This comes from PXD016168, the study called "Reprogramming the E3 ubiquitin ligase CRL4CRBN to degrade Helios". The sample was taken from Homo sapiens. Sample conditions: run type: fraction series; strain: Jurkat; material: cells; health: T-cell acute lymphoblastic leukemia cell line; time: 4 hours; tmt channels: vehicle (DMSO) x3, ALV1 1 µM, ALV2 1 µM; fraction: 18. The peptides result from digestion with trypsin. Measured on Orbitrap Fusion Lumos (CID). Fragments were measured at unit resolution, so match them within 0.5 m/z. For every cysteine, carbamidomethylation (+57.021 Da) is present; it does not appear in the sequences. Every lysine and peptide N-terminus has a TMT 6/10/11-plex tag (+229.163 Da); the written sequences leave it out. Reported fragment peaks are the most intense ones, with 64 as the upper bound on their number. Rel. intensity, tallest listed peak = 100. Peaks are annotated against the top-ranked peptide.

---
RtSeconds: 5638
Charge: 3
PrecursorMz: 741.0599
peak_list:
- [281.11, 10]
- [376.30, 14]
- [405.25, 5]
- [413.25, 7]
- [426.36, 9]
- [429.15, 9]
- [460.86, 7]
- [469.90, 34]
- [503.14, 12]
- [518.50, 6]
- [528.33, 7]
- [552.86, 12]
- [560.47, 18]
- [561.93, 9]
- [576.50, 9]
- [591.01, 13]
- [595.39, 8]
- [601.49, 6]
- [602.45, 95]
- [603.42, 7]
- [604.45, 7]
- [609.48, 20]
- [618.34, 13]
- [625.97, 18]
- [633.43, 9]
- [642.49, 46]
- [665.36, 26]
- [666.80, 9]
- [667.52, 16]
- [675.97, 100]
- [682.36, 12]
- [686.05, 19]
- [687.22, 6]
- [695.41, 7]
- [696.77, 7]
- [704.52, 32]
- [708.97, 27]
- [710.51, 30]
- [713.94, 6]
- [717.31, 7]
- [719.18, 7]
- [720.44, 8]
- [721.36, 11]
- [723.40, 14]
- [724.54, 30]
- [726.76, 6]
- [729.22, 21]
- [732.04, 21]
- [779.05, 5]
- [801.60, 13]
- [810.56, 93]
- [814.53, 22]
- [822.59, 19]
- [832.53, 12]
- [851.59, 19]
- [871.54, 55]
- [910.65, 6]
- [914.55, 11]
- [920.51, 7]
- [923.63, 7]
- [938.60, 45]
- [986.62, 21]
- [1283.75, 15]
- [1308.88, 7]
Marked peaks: 376.30: y1 +K; 602.45: y3 +PE; 814.53: y5 +PD; 871.54: y6 +G; 986.62: y7 +D; 1283.75: y10 +PSL; 642.49: y10++; 686.05: y11++ +S; 779.05: y12++ +W; 528.33: b4; 665.36: b5 +H; 851.59: b6 +W; 426.36: b6++; 938.60: b7 +S; 469.90: b7++; 518.50: b8++ +P; 561.93: b9++ +S; 618.34: b10++ +L; 675.97: b11++ +D; 704.52: b12++ +G; 810.56: b14++ +PD; 923.63: b16++ +PE; 633.43: y10-H2O++; 920.51: b7-H2O; 552.86: b9-H2O++; 609.48: b10-H2O++; 695.41: b12-H2O++; 801.60: b14-H2O++; 914.55: b16-H2O++; 910.65: a7; 603.42: y3 iso1
Peptide call: AIGGHWSPSLDGPDPEK
P(correct): 0.99
Other possibilities: none found
PTMs: only the fixed ones
Elemental formula: C94[13C]8H155N23[15N]2O30
Theoretical neutral mass: 2220.1581 Da
Precursor error: -0.1 ppm
Backbone bonds with an ion: 11 of 16
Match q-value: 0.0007
Protein match: Cell division cycle and apoptosis regulator protein 1 (CCAR1, Q8IX12)
Species: Homo sapiens
Measured neutral mass: 2220.158 Da
Cleavage: one end was not made by the enzyme